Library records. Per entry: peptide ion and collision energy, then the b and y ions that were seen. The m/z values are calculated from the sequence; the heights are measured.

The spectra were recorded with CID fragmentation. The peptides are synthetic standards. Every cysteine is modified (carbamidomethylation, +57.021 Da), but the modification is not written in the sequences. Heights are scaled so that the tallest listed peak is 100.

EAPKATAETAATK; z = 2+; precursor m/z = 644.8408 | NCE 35
248.160[4] = y2|319.198[2] = y3|491.282[5] = y5|496.275[3] = y10^2|497.272[4] = b5|521.264[1] = b11^2|544.801[100] = y11^2|571.788[2] = b12^2|
580.320[13] = y12^2|598.320[4] = b6|620.325[3] = y6|669.357[1] = b7|691.362[5] = y7|792.410[14] = y8|798.399[1] = b8|863.447[22] = y9|
970.484[1] = b10|991.542[2] = y10|1041.521[3] = b11|1088.595[4] = y11|1142.569[3] = b12

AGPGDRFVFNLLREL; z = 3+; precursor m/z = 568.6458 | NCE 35
283.140[2] = b4|322.211[9] = y5^2|351.172[5] = b7^2|379.232[7] = y6^2|398.167[7] = b5|400.706[26] = b8^2|417.246[23] = y3|452.766[33] = y7^2|
474.240[37] = b9^2|502.300[44] = y8^2|530.330[100] = y4|531.262[86] = b10^2|554.268[51] = b6|587.804[58] = b11^2|643.414[28] = y5|644.346[23] = b12^2|
653.885[7] = y10^2|701.337[7] = b7|711.399[12] = y11^2|722.396[16] = b13^2|739.909[16] = y12^2|757.457[28] = y6|786.918[49] = b14^2|788.436[37] = y13^2|
800.405[23] = b8|816.946[12] = y14^2|904.525[16] = y7|947.473[12] = b9|1061.516[5] = b10

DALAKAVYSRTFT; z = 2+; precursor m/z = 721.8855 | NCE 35
300.155[22] = b3|371.193[18] = b4|437.227[1] = y7^2|460.248[1] = b9^2|499.287[8] = b5|524.283[9] = y4|536.793[25] = y9^2|538.298[10] = b10^2|
570.325[23] = b6|572.311[11] = y10^2|588.822[9] = b11^2|611.315[20] = y5|628.854[15] = y11^2|662.356[46] = b12^2|664.372[29] = y12^2|669.393[22] = b7|
774.378[61] = y6|832.456[8] = b8|873.446[61] = y7|919.488[3] = b9|944.484[100] = y8|1072.579[24] = y9|1075.589[5] = b10|1143.616[11] = y10|
1176.637[2] = b11

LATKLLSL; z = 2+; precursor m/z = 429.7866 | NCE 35
132.102[5] = y1|185.128[28] = b2|219.134[25] = y2|286.176[4] = b3|332.218[3] = y3|337.726[3] = y6^2|364.239[7] = b7^2|373.245[4] = y7^2|
414.271[3] = b4|445.302[2] = y4|527.355[4] = b5|573.397[7] = y5|640.439[36] = b6|674.445[100] = y6|727.471[17] = b7

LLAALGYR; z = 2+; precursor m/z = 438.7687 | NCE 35
227.175[36] = b2|298.213[12] = b3|325.685[3] = y6^2|338.182[4] = y2|369.250[16] = b4|382.227[2] = y7^2|395.204[41] = y3|482.334[23] = b5|
508.288[21] = y4|539.355[3] = b6|579.325[18] = y5|650.362[100] = y6|763.446[3] = y7